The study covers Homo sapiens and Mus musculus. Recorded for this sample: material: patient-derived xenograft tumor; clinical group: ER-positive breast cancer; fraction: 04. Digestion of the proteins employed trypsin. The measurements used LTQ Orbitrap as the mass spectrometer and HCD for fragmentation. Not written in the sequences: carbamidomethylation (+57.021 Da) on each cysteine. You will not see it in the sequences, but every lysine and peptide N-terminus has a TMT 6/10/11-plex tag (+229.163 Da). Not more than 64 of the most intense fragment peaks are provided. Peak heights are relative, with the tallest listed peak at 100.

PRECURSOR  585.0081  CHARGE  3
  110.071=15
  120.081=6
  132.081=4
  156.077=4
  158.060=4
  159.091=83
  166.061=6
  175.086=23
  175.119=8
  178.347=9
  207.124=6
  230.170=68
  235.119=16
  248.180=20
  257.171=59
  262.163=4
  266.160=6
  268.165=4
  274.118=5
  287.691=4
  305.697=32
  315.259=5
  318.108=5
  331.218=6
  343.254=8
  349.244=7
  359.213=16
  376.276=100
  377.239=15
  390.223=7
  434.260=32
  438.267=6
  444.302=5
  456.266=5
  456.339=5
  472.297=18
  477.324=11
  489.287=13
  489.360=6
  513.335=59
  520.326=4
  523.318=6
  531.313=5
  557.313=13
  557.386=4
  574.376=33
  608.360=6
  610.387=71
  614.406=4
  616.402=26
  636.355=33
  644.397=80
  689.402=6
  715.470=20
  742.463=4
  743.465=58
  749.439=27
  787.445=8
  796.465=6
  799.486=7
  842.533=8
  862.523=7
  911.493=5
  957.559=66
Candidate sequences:
1) FGPLVVDWPHK	firm
Modifications: only the fixed ones; Molecular formula: C80[13C]8H131N17[15N]2O18; Calculated monoisotopic mass: 1752.0129 Da; Matched intensity: 70%; Cleavages seen: 10 of 10; Observed mass: 1752.002 Da; Stretches of unproven order: none
Peaks accounted for: imm. H (110.071); imm. F (120.081); imm. W (159.091); PH-CO internal (207.124); tag ion (230.170); PH internal (235.119); y2²⁺ (257.171); GPL internal (268.165); y3²⁺ (305.697); a1 (349.244); y1 (376.276); b1 (377.239); y4-NH3²⁺ (390.223); b2 (434.260); y2 (513.335); b3 (531.313); y3 (610.387); a4 (616.402); b4 (644.397); a5 (715.470); b5 (743.465); y4 (796.465); b6 (842.533); y5 (911.493); b7 (957.559)